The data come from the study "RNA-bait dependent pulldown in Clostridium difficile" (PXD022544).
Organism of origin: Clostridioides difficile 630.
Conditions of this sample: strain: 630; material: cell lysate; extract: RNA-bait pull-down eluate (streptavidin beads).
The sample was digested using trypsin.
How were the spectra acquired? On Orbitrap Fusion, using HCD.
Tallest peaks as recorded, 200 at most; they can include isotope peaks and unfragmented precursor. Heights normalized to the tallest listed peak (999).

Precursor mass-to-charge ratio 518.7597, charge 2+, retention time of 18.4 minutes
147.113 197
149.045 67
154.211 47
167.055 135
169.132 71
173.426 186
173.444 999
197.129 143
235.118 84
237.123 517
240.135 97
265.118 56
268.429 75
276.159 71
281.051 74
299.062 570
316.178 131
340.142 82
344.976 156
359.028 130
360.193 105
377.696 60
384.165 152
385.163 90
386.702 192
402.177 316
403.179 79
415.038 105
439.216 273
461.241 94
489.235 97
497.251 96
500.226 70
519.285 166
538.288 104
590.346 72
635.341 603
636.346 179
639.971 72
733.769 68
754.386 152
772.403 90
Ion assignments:
* 147.113 = y1+
* 169.132 = int. PV-CO
* 197.129 = int. PV
* 235.118 = int. HP
* 237.123 = a2+
* 265.118 = b2+
* 276.159 = y2+
* 360.193 = int. PVY
* 377.696 = y6-H2O++
* 384.165 = b3-H2O+
* 386.702 = y6++
* 402.177 = b3+
* 403.179 = b3+ 13C
* 439.216 = y3+
* 489.235 = int. PVYE
* 497.251 = int. YHPV
* 538.288 = y4+
* 635.341 = y5+
* 636.346 = y5+ 13C
* 754.386 = y6-H2O+
* 772.403 = y6+
Candidate peptides: {"TYHPVYEK": "99%"}
Modified residues: none
Calculated monoisotopic mass: 1035.5025 Da
Error: +2.2 ppm
Share of listed intensity explained: 51%
Bonds covered: 6 of 7
Source protein: Iron-sulfur protein (CD630_09980, Q18AK0)
Position in protein: 282-289
Neutral mass: 1035.505 Da